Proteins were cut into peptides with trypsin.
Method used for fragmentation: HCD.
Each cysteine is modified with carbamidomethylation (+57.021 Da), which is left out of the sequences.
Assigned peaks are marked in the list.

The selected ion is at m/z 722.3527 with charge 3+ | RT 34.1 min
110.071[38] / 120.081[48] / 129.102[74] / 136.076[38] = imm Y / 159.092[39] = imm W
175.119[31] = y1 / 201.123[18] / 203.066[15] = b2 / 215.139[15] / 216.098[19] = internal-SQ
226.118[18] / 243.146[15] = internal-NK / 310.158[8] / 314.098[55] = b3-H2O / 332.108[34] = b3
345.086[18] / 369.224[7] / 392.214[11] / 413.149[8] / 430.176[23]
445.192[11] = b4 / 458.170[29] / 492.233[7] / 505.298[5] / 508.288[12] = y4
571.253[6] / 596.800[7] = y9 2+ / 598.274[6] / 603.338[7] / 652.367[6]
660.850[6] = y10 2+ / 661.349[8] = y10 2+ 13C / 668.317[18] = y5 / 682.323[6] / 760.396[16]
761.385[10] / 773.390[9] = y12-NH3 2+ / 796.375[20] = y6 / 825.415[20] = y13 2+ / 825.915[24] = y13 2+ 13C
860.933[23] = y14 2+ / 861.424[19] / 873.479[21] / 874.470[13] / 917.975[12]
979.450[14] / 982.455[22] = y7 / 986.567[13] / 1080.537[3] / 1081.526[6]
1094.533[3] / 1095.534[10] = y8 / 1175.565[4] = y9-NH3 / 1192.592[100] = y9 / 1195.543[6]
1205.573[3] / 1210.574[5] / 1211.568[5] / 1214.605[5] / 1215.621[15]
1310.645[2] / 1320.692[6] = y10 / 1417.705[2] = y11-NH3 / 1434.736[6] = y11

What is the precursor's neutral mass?
The value is 2164.036 Da, the product of (m/z − 1.00728) and 3.

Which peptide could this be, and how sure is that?
DSELASQNKPLWQCYLGR
Posterior probability: 99%
Runners-up: none

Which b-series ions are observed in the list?
b2, b3 and b4.

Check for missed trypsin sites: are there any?
No site was missed.